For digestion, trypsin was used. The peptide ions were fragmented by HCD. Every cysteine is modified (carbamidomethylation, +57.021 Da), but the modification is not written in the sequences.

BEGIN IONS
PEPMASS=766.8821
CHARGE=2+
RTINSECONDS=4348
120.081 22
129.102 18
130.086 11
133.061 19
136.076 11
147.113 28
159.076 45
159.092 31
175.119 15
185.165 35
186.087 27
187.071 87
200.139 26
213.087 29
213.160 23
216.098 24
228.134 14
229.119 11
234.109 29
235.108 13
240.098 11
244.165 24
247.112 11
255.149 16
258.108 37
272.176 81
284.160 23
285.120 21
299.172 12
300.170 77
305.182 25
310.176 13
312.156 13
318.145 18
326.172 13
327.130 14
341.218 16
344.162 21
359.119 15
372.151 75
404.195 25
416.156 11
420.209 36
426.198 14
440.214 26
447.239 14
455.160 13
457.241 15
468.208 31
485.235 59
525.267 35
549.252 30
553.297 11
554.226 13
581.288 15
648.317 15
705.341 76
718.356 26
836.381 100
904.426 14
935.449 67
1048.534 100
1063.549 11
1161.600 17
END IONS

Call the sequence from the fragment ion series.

With a charge of 2+, the precursor at m/z 766.8821 amounts to 1531.750 Da as a neutral molecule.

y series, reading in from the C-terminus, initial value water plus a proton (19.018):
y1 147.113: +128.095 = K
y3 305.182: +158.069 = a gap, perhaps A + S, or G + T
y4 420.209: +115.027 = maybe D
y5 549.252: +129.043 = E
y6 648.317: +99.065 = V
y7 705.341: +57.024 = G
y8 836.381: +131.040 = M
y9 935.449: +99.068 = V
y10 1048.534: +113.085 = L/I
Step from the final y ion to the whole peptide (MH+): 484.22 = a gap, left open

Here is the b series, read from the N-terminus and starting from a proton (1.007):
b(n) 187.071: +186.064 = a gap, perhaps W, or A + D, or E + G
b(n) 258.108: +71.037 = A
b(n) 372.151: +114.043 = N
b(n) 485.235: +113.084 = L/I

Combined: (186.064 Da)ANLLVMGVE(115.027 Da)(158.069 Da)K. These steps give only the mass of each gap. I and L are not distinguished.

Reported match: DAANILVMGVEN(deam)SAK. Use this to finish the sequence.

- DA: calculated 186.064, observed 186.064
- N(deam): calculated 115.027, observed 115.027
- SA: calculated 158.069, observed 158.069
Total: 1531.755 Da calculated, 1531.750 Da from the precursor.

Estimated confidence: 99%
Matched peaks:
147.11,y1
305.18,y3
420.21,y4
549.25,y5
648.32,y6
705.34,y7
836.38,y8
935.45,y9
1048.53,y10
187.07,b2
258.11,b3
372.15,b4
485.24,b5
129.10,y1-H2O
130.09,y1-NH3
200.14,y2-H2O
240.10,b3-H2O
468.21,b5-NH3
581.29,b6-NH3
159.08,a2
457.24,a5
185.17,internal LV-CO
186.09,internal AN
213.16,internal LV
228.13,internal NI
229.12,internal VE
299.17,internal ANI
341.22,internal NIL